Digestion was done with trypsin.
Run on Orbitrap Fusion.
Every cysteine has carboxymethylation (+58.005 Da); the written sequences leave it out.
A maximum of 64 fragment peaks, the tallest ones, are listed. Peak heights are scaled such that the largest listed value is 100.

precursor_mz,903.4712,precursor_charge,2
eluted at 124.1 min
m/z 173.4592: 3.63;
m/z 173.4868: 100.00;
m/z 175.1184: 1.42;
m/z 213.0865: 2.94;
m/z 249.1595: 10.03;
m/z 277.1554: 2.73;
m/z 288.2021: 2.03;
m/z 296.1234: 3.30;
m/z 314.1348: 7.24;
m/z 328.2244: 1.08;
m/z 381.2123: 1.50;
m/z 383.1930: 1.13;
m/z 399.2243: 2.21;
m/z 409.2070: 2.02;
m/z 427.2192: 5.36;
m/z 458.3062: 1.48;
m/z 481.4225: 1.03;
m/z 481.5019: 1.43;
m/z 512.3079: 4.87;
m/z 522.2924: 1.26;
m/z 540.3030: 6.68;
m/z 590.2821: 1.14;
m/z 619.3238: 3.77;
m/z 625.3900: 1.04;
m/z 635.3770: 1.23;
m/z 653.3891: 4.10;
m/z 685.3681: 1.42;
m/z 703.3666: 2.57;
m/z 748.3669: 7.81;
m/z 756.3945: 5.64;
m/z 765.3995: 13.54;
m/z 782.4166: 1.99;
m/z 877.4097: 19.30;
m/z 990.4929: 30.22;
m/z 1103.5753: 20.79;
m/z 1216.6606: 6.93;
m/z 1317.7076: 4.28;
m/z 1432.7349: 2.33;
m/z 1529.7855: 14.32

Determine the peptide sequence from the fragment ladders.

Precursor m/z = 903.4712, charge = 2+, neutral mass = 1804.928 Da.

Stepping through the y ions from the C-terminus, beginning from water plus a proton (19.018):
y1 175.1184: +156.1006 = R
y2 288.2021: +113.0837 = L/I
y4 458.3062: +170.1041 = a gap (could be A + V, or G + L/I, in either order)
y5 619.3238: +161.0176 = C(+58.01)
y6 748.3669: +129.0431 = E
y7 877.4097: +129.0428 = E
y8 990.4929: +113.0832 = L/I
y9 1103.5753: +113.0824 = L/I
y10 1216.6606: +113.0853 = L/I
y11 1317.7076: +101.0470 = T
y12 1432.7349: +115.0273 = D
y13 1529.7855: +97.0506 = P
What remains between the final y ion and the whole peptide (MH+)? 276.15 = a gap (could be L/I + Y, in either order)

b ladder as read from the N-terminus, with a proton (1.007) as the base:
b2 277.1554: +276.1481 = a gap (could be L/I + Y, in either order)
b? 590.2821: +313.1267 = a gap (residues unknown)
b? 703.3666: +113.0845 = L/I

These steps get as far as (276.1481 Da)PDTLLLEEC(170.1041 Da)LR, leaving the gaps open. L = Leu or Ile.

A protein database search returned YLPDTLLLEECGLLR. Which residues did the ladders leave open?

YL accounts for the 276.1481 gap (calc. 276.147).
GL accounts for the 170.1041 gap (calc. 170.106).
The peptide's calculated mass is 1804.928 Da.

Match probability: 99%
Ions assigned: y1 175.1184 | internal PD 213.0865 | a2 249.1595 | b2 277.1554 | y2 288.2021 | internal PDT-H2O 296.1234 | internal PDT 314.1348 | internal TLL 328.2244 | internal LPDT 427.2192 | y4 458.3062 | internal PDTLL 540.3030 | b5 590.2821 | y5 619.3238 | internal PDTLLL 653.3891 | b6 703.3666 | y6 748.3669 | y13-H2O++ 756.3945 | y13++ 765.3995 | y7 877.4097 | y8 990.4929 | y9 1103.5753 | y10 1216.6606 | y11 1317.7076 | y12 1432.7349 | y13 1529.7855